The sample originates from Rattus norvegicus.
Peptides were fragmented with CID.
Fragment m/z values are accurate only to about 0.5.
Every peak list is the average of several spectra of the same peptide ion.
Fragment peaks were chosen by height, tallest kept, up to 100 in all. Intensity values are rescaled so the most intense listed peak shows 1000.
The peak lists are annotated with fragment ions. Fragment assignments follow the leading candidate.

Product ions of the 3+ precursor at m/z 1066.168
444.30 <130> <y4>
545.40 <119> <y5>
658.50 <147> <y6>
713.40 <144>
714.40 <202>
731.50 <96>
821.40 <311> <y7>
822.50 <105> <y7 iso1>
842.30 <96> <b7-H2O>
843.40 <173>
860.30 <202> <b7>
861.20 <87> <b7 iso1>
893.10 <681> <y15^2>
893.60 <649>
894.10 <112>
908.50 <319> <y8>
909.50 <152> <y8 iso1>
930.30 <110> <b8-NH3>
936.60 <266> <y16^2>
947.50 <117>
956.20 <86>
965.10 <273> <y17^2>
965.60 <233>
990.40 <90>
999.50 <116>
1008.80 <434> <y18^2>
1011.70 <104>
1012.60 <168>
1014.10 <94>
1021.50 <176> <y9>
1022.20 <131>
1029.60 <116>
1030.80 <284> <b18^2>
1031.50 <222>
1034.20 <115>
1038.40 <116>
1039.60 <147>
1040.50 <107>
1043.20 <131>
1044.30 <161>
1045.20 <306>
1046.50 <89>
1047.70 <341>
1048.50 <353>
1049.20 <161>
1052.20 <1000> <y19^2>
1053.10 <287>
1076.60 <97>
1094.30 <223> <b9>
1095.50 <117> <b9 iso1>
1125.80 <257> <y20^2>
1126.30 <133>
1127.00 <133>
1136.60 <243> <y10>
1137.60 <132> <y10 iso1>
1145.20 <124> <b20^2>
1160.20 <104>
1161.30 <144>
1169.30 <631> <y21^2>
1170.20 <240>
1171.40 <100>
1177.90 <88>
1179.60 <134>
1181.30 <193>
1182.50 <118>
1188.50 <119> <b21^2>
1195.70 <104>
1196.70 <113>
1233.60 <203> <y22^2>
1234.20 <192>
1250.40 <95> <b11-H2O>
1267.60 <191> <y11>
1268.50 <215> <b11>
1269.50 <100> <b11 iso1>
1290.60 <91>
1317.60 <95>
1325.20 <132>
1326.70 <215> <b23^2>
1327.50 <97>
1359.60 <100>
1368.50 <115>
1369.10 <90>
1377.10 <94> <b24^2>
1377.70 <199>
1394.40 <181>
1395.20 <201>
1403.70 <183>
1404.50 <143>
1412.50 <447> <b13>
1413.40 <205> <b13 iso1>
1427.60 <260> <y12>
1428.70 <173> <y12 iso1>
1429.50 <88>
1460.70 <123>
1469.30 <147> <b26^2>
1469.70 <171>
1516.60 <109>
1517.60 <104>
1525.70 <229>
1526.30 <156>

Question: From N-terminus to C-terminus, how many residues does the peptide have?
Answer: Peptide length = 28 residues.

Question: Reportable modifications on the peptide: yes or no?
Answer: Yes, carbamidomethylation on C3 and carbamidomethylation on C17.

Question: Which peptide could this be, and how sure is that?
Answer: EVC[Carbamidomethyl]DNLESFSSGSPFLC[Carbamidomethyl]MDLSYITALLK
Probability correct: 99%

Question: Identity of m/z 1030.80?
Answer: m/z 1030.80 is b18^2: the first 18 residues (EVCDNLESFSSGSPFLCM), charge 2+.